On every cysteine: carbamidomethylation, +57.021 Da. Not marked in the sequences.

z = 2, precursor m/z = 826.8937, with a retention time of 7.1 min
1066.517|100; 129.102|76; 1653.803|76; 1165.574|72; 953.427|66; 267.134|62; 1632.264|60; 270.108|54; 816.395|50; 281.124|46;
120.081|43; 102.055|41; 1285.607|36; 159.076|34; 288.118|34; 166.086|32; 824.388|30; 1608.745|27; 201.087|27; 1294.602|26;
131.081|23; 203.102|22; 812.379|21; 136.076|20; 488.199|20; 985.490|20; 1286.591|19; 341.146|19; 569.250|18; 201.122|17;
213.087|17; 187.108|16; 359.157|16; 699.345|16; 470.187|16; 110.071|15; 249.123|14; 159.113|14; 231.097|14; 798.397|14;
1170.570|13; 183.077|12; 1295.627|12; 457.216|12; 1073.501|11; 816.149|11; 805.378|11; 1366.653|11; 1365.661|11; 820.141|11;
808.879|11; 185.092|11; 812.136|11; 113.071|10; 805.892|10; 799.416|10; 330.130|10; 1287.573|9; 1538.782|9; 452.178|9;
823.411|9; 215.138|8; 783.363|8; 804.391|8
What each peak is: 102.055 is immonium E, 120.081 is immonium F, 131.081 is a2, 159.076 is b2, 166.086 is y1, 183.077 is internal EA-H2O, 185.092 is internal TT-H2O, 201.087 is internal EA, 203.102 is internal TT, 213.087 is internal TE-H2O, 231.097 is internal TE, 249.123 is y2-H2O, 267.134 is y2, 270.108 is b3-H2O, 288.118 is b3, 330.130 is internal EAE, 341.146 is b4-H2O, 359.157 is b4, 457.216 is internal RAND, 470.187 is b5-H2O, 488.199 is b5, 569.250 is b6-H2O, 824.388 is y7, 953.427 is y8, 985.490 is b9, 1066.517 is y9, 1165.574 is y10, 1170.570 is b11, 1285.607 is b12, 1365.661 is y12, 1366.653 is y12 13C
Leading candidate: GTEAEVLERANDTTF
Confidence: high, 99%
Modified residues: none | Molecular formula: C69H109N19O28 | Theoretical neutral mass: 1651.7689 Da | Precursor mass error: +2.4 ppm | Backbone bonds with an ion: 12 of 14 | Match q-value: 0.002 | Neutral mass: 1651.773 Da | Order taken from the database: G1-T2, A10-N11

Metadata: The specimen is from Mus musculus. The study asks whether raised plasma GLP-1 and PYY after bariatric surgery come from changes in gut hormone production. Peptides were profiled in stomach, intestinal regions and pancreas of mice after vertical sleeve gastrectomy or sham surgery. The sample: extract: 80% acetonitrile supernatant, HLB solid phase extraction, reduced and alkylated peptides. These are peptides measured without any protease digest. Recorded on Q Exactive.